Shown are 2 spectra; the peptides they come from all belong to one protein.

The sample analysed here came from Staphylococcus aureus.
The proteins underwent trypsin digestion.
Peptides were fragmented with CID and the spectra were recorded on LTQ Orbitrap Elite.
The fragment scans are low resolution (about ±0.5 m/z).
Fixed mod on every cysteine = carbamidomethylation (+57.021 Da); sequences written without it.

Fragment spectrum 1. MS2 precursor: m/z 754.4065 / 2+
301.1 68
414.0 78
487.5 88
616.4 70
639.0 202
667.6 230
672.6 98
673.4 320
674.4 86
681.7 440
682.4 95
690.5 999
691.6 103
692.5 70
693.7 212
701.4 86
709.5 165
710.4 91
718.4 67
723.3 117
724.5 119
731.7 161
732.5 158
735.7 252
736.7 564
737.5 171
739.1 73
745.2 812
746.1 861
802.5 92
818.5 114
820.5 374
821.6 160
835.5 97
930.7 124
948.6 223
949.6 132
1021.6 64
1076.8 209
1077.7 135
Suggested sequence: CASIQKFGERALK
Probability: 99%
Labelled peaks:
301.1,b(3)-18
414.0,b(4)-18
487.5,y(4)
616.4,y(5)
639.0,y(11)^2+
673.4,y(6)
674.4,y(6) iso1
681.7,b(12)^2+
745.2,p-18^2+
802.5,y(7)-18
818.5,b(7)-17
820.5,y(7)
821.6,y(7) iso1
835.5,b(7)
948.6,y(8)
949.6,y(8) iso1
1021.6,b(9)
1076.8,y(9)
1077.7,y(9) iso1

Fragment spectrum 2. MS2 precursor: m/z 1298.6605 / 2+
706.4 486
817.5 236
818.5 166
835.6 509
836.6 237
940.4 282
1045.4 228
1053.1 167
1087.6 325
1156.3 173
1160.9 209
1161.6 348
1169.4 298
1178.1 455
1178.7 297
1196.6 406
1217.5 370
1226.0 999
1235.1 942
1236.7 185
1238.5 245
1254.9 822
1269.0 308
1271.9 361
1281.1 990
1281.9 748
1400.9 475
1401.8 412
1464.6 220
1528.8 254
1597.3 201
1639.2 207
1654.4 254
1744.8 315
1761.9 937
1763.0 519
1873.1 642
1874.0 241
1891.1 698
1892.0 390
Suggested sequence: LKHLVDEPQNLIKQNCDQFEK
Probability: 99%
Labelled peaks:
706.4,b(6)
817.5,b(7)-18
835.6,b(7)
836.6,b(7) iso1
940.4,y(7)
1053.1,y(17)^2+
1169.4,y(19)-18^2+
1178.1,y(19)^2+
1196.6,y(9)
1226.0,b(20)^2+
1400.9,b(12)
1401.8,b(12) iso1
1528.8,b(13)
1761.9,y(14)
1763.0,y(14) iso1
1891.1,y(15)
1892.0,y(15) iso1

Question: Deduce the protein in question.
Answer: Albumin (ALB, P02769, Bos taurus).

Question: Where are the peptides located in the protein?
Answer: CASIQKFGERALK (223-235), LKHLVDEPQNLIKQNCDQFEK (400-420).

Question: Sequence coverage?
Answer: They cover 6% of the protein, 34 of its 607 residues.